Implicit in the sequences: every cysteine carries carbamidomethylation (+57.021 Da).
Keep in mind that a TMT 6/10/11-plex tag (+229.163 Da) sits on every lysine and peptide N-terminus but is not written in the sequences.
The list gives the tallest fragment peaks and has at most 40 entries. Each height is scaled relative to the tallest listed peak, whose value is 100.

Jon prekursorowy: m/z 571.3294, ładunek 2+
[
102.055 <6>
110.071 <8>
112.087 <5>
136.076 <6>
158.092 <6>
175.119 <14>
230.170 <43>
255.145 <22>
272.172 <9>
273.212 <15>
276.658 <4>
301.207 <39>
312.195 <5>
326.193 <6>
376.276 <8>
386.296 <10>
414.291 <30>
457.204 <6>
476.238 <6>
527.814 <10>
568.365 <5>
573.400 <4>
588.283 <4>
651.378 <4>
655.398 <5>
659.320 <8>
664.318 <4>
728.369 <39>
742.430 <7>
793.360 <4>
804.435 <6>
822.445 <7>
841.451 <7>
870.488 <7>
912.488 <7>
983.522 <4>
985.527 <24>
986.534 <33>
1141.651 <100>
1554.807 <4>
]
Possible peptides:
#1 ALPGSSQPR, probability 0.99
Calculated mass: 1140.6454 Da
Error: -1.0 ppm
Backbone bonds with an ion: 7 of 8
Species: Homo sapiens
Neutral mass: 1140.644 Da
Residues whose order the peaks leave open: P3-G4
Explained peaks:
175.119 y1
272.172 y2
728.369 y7
841.451 y8
301.207 b1
414.291 b2
568.365 b4
655.398 b5
742.430 b6
870.488 b7
158.092 y1-NH3
255.145 y2-NH3
273.212 a1
386.296 a2
1141.651 parent
457.204 int(PGSSQ)
112.087 imm. R-NH3
230.170 whole tag

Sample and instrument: Sample species: Homo sapiens. Experimental condition: material: esophageal biopsy; multiplexed: Barrett's esophagus, paired adjacent normal and non-Barrett's control biopsies. Protein digestion was performed with trypsin. Analysis was carried out on Q Exactive HF-X. The peak lists were processed by MaxQuant, which moves fragments of known charge to their 1+ m/z.